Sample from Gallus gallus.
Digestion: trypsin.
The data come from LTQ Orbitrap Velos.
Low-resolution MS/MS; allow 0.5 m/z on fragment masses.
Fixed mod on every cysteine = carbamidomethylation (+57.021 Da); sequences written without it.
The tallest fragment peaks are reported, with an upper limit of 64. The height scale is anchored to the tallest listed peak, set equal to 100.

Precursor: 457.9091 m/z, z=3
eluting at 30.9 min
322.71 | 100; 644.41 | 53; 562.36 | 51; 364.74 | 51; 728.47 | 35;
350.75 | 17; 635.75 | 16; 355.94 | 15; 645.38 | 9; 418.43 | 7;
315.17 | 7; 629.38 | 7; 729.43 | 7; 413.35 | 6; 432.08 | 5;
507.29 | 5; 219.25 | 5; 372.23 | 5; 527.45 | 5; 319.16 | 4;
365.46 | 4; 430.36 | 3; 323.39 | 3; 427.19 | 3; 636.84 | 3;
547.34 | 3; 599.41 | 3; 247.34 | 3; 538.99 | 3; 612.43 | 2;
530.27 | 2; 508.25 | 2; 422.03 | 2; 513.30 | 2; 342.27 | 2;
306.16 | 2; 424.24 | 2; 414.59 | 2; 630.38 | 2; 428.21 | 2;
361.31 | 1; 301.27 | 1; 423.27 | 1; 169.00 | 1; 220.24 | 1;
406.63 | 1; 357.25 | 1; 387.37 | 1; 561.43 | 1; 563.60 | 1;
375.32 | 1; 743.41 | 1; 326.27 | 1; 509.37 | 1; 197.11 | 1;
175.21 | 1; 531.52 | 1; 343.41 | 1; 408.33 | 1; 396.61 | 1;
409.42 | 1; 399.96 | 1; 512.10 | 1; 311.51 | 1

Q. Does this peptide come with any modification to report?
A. No, none.

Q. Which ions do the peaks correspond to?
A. 319.16 -> y3, 547.34 -> y5, 644.41 -> y6, 322.71 -> y6++, 372.23 -> y7++, 629.38 -> b5, 728.47 -> b6, 364.74 -> b6++, 413.35 -> b7++, 527.45 -> b9++, 599.41 -> b11++, 530.27 -> y5-NH3, 612.43 -> b5-NH3, 355.94 -> b6-H2O++, 630.38 -> b5 M+1, 645.38 -> y6 M+1, 729.43 -> b6 M+1

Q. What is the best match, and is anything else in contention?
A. ARNTWVPVEGSR, secure

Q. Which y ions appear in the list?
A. y3, y5, y6 and y7.